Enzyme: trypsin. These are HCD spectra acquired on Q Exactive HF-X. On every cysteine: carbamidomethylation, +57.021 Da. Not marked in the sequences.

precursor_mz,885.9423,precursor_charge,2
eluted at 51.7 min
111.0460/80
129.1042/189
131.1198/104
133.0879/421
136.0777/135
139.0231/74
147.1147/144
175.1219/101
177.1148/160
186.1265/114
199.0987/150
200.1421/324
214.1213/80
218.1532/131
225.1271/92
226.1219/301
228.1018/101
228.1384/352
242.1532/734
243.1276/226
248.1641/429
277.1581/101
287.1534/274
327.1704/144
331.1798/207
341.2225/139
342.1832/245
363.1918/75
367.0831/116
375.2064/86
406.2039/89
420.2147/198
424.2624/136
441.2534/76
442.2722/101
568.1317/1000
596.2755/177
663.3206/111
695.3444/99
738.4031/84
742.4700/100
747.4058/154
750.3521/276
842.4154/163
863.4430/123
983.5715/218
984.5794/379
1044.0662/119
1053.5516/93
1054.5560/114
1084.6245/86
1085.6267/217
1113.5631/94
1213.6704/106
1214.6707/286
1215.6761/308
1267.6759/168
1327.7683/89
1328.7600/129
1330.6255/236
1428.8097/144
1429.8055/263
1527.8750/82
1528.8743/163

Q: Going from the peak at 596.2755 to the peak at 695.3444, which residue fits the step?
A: The residue mass of valine (V) is 99.0684, which matches the gap of 99.0689.

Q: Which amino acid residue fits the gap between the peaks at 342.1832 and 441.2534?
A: Subtraction gives 99.0702, which matches the residue mass of valine (V) (99.0684).

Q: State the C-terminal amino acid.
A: Lysine, K.

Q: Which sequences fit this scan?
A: NINVGCGTIFVNYDGK
Conf.: very high
Other candidates: nothing close

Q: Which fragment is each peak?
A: 228.1384 is b2 | 200.1421 is a2 | 342.1832 is b3 | 1330.6255 is y12 | 129.1042 is y1-H2O | 596.2755 is y5 | 842.4154 is y7 | 147.1147 is y1 | 136.0777 is imm. Y | 186.1265 is y2-H2O | 695.3444 is y6 | 1113.5631 is y10 | 441.2534 is b4
Another precursor seems to contribute: IQVTIETPQQTLLQR (2+), giving 175.1219 is y1 | 242.1532 is b2 | 341.2225 is b3 | 442.2722 is b4 | 983.5715 is y8 | 1084.6245 is y9 | 1213.6704 is y10